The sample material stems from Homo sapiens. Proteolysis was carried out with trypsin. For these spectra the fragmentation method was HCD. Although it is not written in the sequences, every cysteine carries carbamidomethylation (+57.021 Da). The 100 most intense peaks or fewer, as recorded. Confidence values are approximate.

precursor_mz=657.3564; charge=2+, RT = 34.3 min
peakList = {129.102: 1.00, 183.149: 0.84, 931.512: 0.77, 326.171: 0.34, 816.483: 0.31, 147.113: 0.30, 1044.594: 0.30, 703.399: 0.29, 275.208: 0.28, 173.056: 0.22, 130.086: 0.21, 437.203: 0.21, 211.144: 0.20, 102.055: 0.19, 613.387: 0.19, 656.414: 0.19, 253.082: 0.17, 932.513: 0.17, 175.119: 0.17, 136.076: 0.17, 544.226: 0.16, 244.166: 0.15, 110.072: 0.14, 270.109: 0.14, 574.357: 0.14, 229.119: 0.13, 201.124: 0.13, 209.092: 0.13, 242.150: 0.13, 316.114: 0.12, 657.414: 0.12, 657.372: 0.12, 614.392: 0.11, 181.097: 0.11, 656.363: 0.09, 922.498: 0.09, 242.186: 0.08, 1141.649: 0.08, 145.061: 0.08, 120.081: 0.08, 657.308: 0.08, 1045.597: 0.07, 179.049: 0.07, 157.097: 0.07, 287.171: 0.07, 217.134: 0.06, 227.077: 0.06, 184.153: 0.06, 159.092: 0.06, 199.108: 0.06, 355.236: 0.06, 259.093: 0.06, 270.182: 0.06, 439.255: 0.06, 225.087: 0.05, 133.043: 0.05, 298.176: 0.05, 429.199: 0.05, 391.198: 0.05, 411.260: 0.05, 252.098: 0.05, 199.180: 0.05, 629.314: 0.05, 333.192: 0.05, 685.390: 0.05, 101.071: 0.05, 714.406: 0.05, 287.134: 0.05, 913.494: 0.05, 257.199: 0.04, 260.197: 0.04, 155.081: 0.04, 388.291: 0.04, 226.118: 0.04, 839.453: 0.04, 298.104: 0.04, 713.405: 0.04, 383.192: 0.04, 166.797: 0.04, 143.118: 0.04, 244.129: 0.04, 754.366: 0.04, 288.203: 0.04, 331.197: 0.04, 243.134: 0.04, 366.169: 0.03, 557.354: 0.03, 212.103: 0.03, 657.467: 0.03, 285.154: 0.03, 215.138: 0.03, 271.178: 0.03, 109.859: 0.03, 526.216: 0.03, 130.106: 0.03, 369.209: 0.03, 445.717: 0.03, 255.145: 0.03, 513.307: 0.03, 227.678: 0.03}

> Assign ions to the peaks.
147.113 (y1), 275.208 (y2), 388.291 (y3), 574.357 (y5), 703.399 (y6), 816.483 (y7), 931.512 (y8), 1044.594 (y9), 1141.649 (y10), 173.056 (b1), 270.109 (b2), 383.192 (b3), 129.102 (y1-H2O), 130.086 (y1-NH3), 257.199 (y2-H2O), 685.390 (y6-H2O), 913.494 (y8-H2O), 252.098 (b2-H2O), 145.061 (a1), 298.104 (int EEG-H2O), 316.114 (int EEG), 326.171 (int PID), 429.199 (int IEEG), 439.255 (int PIDI), 102.055 (imm E), 130.106 (y1-H2O 13C), 932.513 (y8 13C), 1045.597 (y9 13C)

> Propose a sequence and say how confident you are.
{"(+43.01)-EPIDIEEGIKK": "99%"}

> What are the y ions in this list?
y1, y2, y3, y5, y6, y7, y8, y9 and y10.

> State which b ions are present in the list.
b1, b2 and b3.

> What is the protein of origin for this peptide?
Succinate--CoA ligase [ADP-forming] subunit beta, mitochondrial (SUCLA2, Q9P2R7), residues 206 to 216.